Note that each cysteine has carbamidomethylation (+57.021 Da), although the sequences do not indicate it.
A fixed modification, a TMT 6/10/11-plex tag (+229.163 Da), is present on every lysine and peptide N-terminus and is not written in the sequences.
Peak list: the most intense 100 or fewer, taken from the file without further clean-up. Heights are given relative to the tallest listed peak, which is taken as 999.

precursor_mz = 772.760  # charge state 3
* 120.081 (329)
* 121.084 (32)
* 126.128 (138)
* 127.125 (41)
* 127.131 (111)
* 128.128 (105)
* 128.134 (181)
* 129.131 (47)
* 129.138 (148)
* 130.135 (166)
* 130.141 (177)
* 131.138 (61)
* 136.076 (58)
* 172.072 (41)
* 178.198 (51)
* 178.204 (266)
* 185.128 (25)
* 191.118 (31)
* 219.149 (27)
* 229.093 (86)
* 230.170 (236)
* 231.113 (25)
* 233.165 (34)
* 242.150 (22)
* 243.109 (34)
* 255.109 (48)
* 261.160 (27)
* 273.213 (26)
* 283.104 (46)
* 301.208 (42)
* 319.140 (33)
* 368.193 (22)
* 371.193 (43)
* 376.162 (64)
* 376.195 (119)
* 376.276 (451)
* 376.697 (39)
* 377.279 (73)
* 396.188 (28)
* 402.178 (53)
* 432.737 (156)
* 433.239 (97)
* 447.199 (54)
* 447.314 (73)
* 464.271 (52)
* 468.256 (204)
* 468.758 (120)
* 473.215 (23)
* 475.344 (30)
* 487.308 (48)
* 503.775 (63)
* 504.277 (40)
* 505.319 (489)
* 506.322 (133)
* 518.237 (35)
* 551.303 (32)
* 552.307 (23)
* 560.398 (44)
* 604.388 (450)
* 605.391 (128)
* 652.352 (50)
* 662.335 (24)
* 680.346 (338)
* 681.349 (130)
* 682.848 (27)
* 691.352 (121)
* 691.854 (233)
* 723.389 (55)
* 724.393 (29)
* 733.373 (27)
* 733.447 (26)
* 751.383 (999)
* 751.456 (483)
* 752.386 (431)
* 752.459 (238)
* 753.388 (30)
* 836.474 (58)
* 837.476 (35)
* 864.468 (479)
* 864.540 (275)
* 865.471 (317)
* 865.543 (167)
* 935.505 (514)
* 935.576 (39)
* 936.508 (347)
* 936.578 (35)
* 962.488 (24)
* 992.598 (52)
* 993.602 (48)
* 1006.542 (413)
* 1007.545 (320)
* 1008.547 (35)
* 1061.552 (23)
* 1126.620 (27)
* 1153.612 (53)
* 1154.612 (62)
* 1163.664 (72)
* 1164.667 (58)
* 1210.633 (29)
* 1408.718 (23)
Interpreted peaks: 751.383 -> b5 | 935.505 -> b7 | 505.319 -> y2 | 751.456 -> y4 | 864.468 -> b6 | 376.276 -> y1 | 604.388 -> y3 | 752.386 -> b5 isotope | 1006.542 -> b8 | 936.508 -> b7 isotope | 680.346 -> b4 | 120.081 -> imm(F) | 1007.545 -> b8 isotope | 865.471 -> b6 isotope | 864.540 -> y5 | 752.459 -> y4 isotope | 230.170 -> cleaved tag | 128.134 -> tag reporter | 130.141 -> tag reporter | 865.543 -> y5 isotope | 130.135 -> tag reporter | 129.138 -> tag reporter | 126.128 -> tag reporter | 506.322 -> y2 isotope | 681.349 -> b4 isotope | 605.391 -> y3 isotope | 127.131 -> tag reporter | 128.128 -> tag reporter | 229.093 -> int GNG | 377.279 -> y1 isotope | 1163.664 -> y9 | 376.162 -> int FGNG | 1154.612 -> b9 isotope | 131.138 -> tag reporter | 1164.667 -> y9 isotope | 836.474 -> a6 | 136.076 -> imm(Y) | 723.389 -> a5 | 1153.612 -> b9 | 464.271 -> b2 | 992.598 -> y7 | 652.352 -> a4 | 993.602 -> y7 isotope | 487.308 -> y2-H2O | 129.131 -> tag reporter | 301.208 -> b1 | 172.072 -> int GN | 127.125 -> tag reporter | 935.576 -> y6 | 1008.547 -> b8 2nd isotope | 837.476 -> a6 isotope | 936.578 -> y6 isotope | 243.109 -> int NGA | 233.165 -> int LF-CO | 319.140 -> int FGN | 121.084 -> imm(F) isotope | 551.303 -> b3 | 753.388 -> b5 2nd isotope | 724.393 -> a5 isotope | 1210.633 -> b10 | 261.160 -> int LF | 733.373 -> b5-H2O | 733.447 -> y4-H2O | 273.213 -> a1 | 185.128 -> int AL | 662.335 -> b4-H2O | 552.307 -> b3 isotope | 242.150 -> int GAL
Proposed peptide: AYSEALAAFGNGALFVEK
ID confidence: 99%
Alternatives: none in contention
Modifications: only the fixed ones; Calculated monoisotopic mass: 2315.2567 Da; Backbone bonds with an ion: 17 of 17; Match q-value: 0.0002; Residues whose order the peaks leave open: none

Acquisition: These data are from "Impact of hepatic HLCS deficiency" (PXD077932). Taxonomy: Mus musculus. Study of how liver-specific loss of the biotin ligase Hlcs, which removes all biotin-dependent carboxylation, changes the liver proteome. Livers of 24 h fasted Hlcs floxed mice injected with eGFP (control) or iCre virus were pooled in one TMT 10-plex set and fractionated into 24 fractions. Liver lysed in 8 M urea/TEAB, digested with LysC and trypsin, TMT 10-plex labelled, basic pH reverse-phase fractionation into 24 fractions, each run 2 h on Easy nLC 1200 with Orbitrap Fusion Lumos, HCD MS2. Sample conditions: run type: fraction series; material: liver; genotype: Hlcs floxed; time: 24 h fasted; tmt mix: eGFP-injected control and iCre-injected Hlcs liver knockout; fraction: 4. Proteins were proteolysed with trypsin. Recorded with HCD fragmentation (instrument: Orbitrap Fusion Lumos).